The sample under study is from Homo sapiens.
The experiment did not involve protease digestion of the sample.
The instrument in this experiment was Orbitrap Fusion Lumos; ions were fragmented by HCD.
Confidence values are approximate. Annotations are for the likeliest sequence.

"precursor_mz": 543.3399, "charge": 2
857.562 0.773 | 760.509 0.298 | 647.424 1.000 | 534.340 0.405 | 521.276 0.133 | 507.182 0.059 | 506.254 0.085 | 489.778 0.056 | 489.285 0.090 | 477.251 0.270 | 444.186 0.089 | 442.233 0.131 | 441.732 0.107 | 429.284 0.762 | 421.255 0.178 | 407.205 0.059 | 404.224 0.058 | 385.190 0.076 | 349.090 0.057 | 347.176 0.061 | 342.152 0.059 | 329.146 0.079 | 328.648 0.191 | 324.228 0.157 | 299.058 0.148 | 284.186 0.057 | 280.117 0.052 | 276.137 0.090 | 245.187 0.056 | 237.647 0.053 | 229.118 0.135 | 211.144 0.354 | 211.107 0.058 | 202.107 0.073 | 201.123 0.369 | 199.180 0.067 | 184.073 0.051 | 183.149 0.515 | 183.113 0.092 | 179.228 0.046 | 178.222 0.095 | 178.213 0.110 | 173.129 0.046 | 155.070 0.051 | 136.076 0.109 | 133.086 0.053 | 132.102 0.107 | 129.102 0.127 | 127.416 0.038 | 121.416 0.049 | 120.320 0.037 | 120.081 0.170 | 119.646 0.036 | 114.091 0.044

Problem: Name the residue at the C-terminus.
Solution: R (arginine).

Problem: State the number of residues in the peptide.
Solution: The peptide is 9 residues long.

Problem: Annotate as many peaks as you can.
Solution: {"120.081": "immonium F", "183.149": "int. PI-CO", "201.123": "a2", "211.107": "b2-H2O", "211.144": "int. PI", "229.118": "b2", "324.228": "int. PII", "421.255": "y3", "429.284": "y7++", "534.340": "y4", "647.424": "y5", "760.509": "y6", "857.562": "y7"}

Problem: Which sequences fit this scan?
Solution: EVPIIIVFR [99%]

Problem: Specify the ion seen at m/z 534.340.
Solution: The peak at m/z 534.340 is y4: the last 4 residues (IVFR), charge 1+.

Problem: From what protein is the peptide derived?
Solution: DNA-directed RNA polymerase II subunit RPB2 (POLR2B, P30876), residues 266 to 274.

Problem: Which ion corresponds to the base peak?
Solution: m/z 647.424 is due to y5, that is, the last 5 residues (IIVFR), charge 1+.

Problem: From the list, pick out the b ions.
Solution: b2.